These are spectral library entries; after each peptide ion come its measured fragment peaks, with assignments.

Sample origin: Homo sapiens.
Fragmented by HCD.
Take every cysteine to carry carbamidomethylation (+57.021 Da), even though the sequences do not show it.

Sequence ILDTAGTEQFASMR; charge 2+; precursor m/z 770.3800
110.072	5	?
120.081	4	imm(F)
129.103	7	?
136.076	5	?
147.113	5	?
173.093	4	TA internal
175.120	12	y(1)
187.144	5	?
199.072	5	DT-H2O internal
199.181	52	a(2)
201.124	4	LD-CO internal
216.099	8	?
217.082	9	DT internal
227.176	24	b(2)
229.119	5	LD internal
230.114	5	TAG internal
243.108	4	?
244.093	5	?
270.109	8	DTA-H2O internal
288.119	5	DTA internal
312.155	8	LDT-H2O internal
330.167	7	LDT internal
342.203	18	b(3)
371.138	6	?
373.209	8	?
383.193	12	?
393.191	15	y(3)
401.205	12	LDTA internal
425.239	4	b(4)-H2O
443.253	7	b(4)
464.229	12	y(4)
486.295	4	a(5)
490.745	7	?
514.288	4	b(5)
540.280	13	?
596.818	4	?
611.298	15	y(5)
648.289	4	y(12)-H2O 2+
691.857	4	?
705.338	4	?
722.329	5	y(6)-NH3
723.356	9	?
739.358	21	y(6)
761.369	4	parent-H2O 2+
761.881	5	?
796.408	7	?
868.399	22	y(7)
884.445	14	?
894.384	5	?
895.381	6	?
969.448	20	y(8)
1008.465	11	y(9)-H2O
1009.456	5	?
1026.470	100	y(9)
1079.531	9	?
1080.551	6	?
1081.525	4	?
1097.507	40	y(10)
1192.634	6	?
1198.551	23	y(11)
1295.574	10	y(12)-H2O
1297.564	4	?
1313.582	54	y(12)
1426.669	5	y(13)
Conf.: confident

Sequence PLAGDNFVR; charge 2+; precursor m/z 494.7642
110.072	1	?
120.081	6	imm(F)
129.102	2	?
136.076	1	?
158.093	1	y(1)-NH3
172.116	1	?
175.119	10	y(1)
183.149	62	a(2)
211.144	21	b(2)
217.137	7	?
245.133	1	?
260.197	1	?
282.180	2	b(3)
358.134	1	AGDN internal
421.257	1	y(3)
460.182	4	?
477.206	2	?
477.823	3	?
505.205	2	?
518.273	1	y(4)-NH3
535.300	24	y(4)
647.336	3	?
650.330	5	y(5)
707.347	24	y(6)
746.404	6	?
760.380	1	y(7)-H2O
761.359	2	y(7)-NH3
778.385	100	y(7)
891.468	37	y(8)
983.359	1	?
Conf.: confident

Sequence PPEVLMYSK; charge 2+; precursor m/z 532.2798
110.072	24	?
110.097	16	?
113.913	7	?
119.153	8	?
120.081	31	?
129.103	86	y(1)-H2O
130.087	34	y(1)-NH3
136.076	100	imm(Y)
142.432	10	?
147.113	58	y(1)
155.118	85	?
175.120	26	?
184.255	10	?
185.165	15	VL-CO internal
199.072	14	?
199.109	74	PE-CO internal
203.122	27	?
208.110	12	?
213.161	16	VL internal
227.104	35	PE internal
231.116	14	?
233.165	14	?
234.145	31	y(2)
241.081	13	?
251.152	13	?
272.137	18	?
289.163	70	?
324.157	31	b(3)
326.172	28	PEV internal
346.177	23	?
397.210	32	y(3)
402.874	13	?
483.753	56	y(8) 2+
528.251	16	y(4)
536.308	22	b(5)
595.324	26	?
641.336	25	y(5)
643.197	16	?
667.355	24	b(6)
713.242	20	?
740.410	59	y(6)
820.427	18	?
869.451	33	y(7)
966.504	80	y(8)
989.613	16	?
Conf.: confident

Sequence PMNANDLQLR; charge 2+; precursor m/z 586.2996
110.071	1	?
120.081	3	?
128.819	2	?
131.893	2	?
136.076	5	?
143.591	2	?
153.103	77	?
158.093	2	y(1)-NH3
175.120	13	y(1)
201.106	53	a(2)
201.124	2	?
205.058	2	?
229.102	22	b(2)
233.166	3	?
242.152	3	LQ internal
288.204	9	y(2)
343.145	16	b(3)
381.106	2	?
399.233	4	y(3)-NH3
414.180	4	b(4)
416.264	5	y(3)
467.940	3	?
529.349	51	y(4)
644.376	19	y(5)
741.396	9	y(6)-NH3
758.421	23	y(6)
829.463	29	y(7)
839.445	3	?
926.475	21	y(8)-NH3
943.500	100	y(8)
943.675	4	?
1057.518	10	y(9)-NH3
1064.031	4	?
1074.535	33	y(9)
1075.554	18	?
1085.508	9	?
1096.457	3	?
Conf.: confident